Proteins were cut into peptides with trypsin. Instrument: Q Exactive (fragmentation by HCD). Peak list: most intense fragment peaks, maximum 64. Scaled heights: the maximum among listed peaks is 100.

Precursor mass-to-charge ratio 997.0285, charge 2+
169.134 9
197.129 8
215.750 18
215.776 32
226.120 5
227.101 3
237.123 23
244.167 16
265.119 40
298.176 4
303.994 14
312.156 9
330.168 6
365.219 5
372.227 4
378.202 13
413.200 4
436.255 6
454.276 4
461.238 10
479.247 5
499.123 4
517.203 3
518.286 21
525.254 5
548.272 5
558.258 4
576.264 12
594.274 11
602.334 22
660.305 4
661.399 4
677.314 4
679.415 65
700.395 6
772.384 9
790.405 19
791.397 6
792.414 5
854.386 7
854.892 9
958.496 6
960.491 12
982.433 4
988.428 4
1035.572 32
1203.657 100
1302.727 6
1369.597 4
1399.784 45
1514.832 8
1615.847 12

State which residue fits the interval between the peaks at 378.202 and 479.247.
Gap 101.045: threonine (T), residue mass 101.048.

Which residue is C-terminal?
That is lysine (K).

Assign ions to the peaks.
169.134 -> int. PV-28; 197.129 -> int. PV; 226.120 -> int. QP; 237.123 -> a2; 244.167 -> y2; 265.119 -> b2; 312.156 -> int. DPV; 330.168 -> int. ITD; 365.219 -> int. PVPA; 372.227 -> y3; 378.202 -> b3; 436.255 -> int. PPLQ; 461.238 -> b4-18; 479.247 -> b4; 518.286 -> y9^2+; 525.254 -> int. PAPC[+57.0215]V; 576.264 -> b5-18; 594.274 -> b5; 602.334 -> y11^2+; 679.415 -> y6; 700.395 -> y13^2+; 772.384 -> b7-18; 790.405 -> b7; 958.496 -> b9; 1035.572 -> y9; 1203.657 -> y11; 1302.727 -> y12; 1399.784 -> y13; 1514.832 -> y14; 1615.847 -> y15

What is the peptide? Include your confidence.
TYITDPVPAPC[+57.0215]VPPLQPK
Confidence: confident, 99%

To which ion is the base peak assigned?
The peak at m/z 1203.657 is the ion y11, which here means the last 11 residues (PAPCVPPLQPK), charge 1+.

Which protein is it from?
LIM domain containing preferred translocation partner in lipoma (LPP, A0AAA9U1Y4), residues 374 to 391.

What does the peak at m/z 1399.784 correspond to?
m/z 1399.784 is labelled y13, which refers to the last 13 residues (PVPAPCVPPLQPK), charge 1+.

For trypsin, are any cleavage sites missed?
None.